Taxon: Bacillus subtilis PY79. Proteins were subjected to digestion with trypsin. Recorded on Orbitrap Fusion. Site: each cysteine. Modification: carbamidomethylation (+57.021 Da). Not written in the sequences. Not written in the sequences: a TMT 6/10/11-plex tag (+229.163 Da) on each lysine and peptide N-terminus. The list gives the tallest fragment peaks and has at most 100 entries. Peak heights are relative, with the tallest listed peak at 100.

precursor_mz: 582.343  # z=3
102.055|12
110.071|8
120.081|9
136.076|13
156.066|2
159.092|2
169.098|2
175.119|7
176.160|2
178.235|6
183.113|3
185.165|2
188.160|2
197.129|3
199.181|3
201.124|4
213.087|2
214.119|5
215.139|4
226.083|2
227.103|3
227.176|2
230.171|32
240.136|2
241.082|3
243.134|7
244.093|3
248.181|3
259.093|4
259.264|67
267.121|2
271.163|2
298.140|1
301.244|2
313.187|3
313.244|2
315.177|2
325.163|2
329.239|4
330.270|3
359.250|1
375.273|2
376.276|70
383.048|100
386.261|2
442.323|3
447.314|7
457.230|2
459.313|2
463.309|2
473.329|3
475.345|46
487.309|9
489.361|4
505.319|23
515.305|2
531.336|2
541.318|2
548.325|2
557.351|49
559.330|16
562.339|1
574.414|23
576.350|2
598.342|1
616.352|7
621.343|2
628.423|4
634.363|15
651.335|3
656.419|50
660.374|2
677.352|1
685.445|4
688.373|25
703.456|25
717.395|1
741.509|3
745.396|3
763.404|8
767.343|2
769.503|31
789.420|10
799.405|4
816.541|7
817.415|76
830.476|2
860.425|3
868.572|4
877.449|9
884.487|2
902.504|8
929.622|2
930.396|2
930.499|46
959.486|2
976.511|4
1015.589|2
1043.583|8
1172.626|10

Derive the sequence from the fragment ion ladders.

The neutral mass of the precursor (m/z 582.343, 3+) is 1744.007 Da.

y-ion series, C-terminus onward, starting at 19.018 (water plus a proton):
y1 376.276: +357.258 = K(+229.16)
y2 505.319: +129.043 = E
y3 634.363: +129.044 = E
y4 763.404: +129.041 = E
y5 877.449: +114.045 = N
y6 976.511: +99.062 = V
Subtract the last y ion from the whole peptide (MH+): 768.50 = residues not identified by this step

The b series goes from the N-terminus, and its starting value is a proton (1.007):
b1 329.239: +328.232 = V with the terminal +229.16
b2 442.323: +113.084 = L/I
b3 557.351: +115.028 = D
b4 656.419: +99.068 = V
b5 769.503: +113.084 = L/I
b6 868.572: +99.069 = V

We match the spectrum to VLDVIVNEEEK, calculated mass 1744.002 Da. These steps cannot tell L from I.

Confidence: near certain, 99%
Peak identities: 376.28 is y1; 656.42 is b4; 557.35 is b3; 230.17 is whole tag; 769.50 is b5; 505.32 is y2; 634.36 is y3; 102.06 is imm E; 487.31 is y2-H2O; 877.45 is y5; 763.40 is y4; 616.35 is y3-H2O; 976.51 is y6; 628.42 is a4; 329.24 is b1; 868.57 is b6; 860.43 is y5-NH3; 442.32 is b2; 745.40 is y4-H2O; 741.51 is a5; 959.49 is y6-NH3; 301.24 is a1; 359.25 is y1-NH3